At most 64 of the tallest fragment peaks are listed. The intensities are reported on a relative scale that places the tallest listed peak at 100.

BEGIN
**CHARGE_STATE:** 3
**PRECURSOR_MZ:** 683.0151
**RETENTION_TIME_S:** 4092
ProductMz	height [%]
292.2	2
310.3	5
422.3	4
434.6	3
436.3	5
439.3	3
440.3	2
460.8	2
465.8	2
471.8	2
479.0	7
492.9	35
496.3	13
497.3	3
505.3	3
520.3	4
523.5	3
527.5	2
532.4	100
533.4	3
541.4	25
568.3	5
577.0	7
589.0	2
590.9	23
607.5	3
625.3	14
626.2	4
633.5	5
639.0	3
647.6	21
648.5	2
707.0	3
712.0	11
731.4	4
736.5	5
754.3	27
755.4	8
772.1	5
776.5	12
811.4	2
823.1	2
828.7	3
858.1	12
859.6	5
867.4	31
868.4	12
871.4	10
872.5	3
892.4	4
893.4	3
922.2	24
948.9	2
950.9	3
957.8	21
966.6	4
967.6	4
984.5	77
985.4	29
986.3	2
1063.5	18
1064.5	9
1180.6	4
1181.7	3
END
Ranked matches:
1) M(ox)DELRPLIPVLEEYKAD: 99%
Modified residues: oxidation on M1
Calculated mass: 2046.0343 Da
Cleavages seen: 12 of 16
Observed mass: 2046.023 Da
Specificity: one end was not made by the enzyme
Ion assignments: b8^2 492.9; y4 496.3; y4 isotope 497.3; b4 505.3; y9^2 532.4; b9^2 541.4; b10^2 590.9; y5 625.3; y5 isotope 626.2; b11^2 647.6; b12^2 712.0; y6 754.3; y6 isotope 755.4; y13^2 772.1; b13^2 776.5; y14^2 828.7; b14^2 858.1; y7 867.4; y7 isotope 868.4; b7 871.4; b7 isotope 872.5; b15^2 922.2; b16^2 957.8; b8 984.5; b8 isotope 985.4; y9 1063.5; y9 isotope 1064.5; b10 1180.6; b10 isotope 1181.7

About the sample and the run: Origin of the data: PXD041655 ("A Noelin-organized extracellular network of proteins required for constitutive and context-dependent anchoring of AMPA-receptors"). Organisms in this study: Mus musculus and Rattus norvegicus. Conditions of this sample: method: Orbitrap Elite, nanoLC-MS/MS, CID top-10, positive; genotype: wild type; treatment: affinity purification with anti-His-tag antibody. Digestion of the proteins employed trypsin. The fragments were produced by CID. MS2 resolution: low (0.5 m/z tolerance).